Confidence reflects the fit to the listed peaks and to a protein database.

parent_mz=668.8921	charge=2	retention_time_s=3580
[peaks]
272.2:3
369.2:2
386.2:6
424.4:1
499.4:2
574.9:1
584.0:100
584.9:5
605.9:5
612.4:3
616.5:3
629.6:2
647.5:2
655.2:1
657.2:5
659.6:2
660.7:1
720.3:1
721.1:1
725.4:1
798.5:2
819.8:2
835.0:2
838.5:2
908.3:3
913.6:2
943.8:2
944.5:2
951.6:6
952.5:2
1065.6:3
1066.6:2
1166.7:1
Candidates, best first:
1. AVPGVDSVLLNPR (0.99)
Mods: none
Calculated monoisotopic mass: 1335.7510 Da
Mass error: +13.9 ppm
Intensity explained: 74%
Peaks accounted for: 272.2 -> y2, 386.2 -> y3, 499.4 -> y4, 584.0 -> y11++, 612.4 -> y5, 725.4 -> b8, 838.5 -> b9, 913.6 -> y8, 951.6 -> b10, 952.5 -> b10 M+1, 1065.6 -> b11, 1066.6 -> b11 M+1

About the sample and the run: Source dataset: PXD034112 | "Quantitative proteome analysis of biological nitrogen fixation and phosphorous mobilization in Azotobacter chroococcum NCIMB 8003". Sample details: organism: Azotobacter chroococcum; strain: NCIMB 8003; material: cells. Protease used: trypsin. The instrument was Orbitrap Fusion, and the fragmentation method was CID. Fragment masses are of low resolution, good to about 0.5 m/z.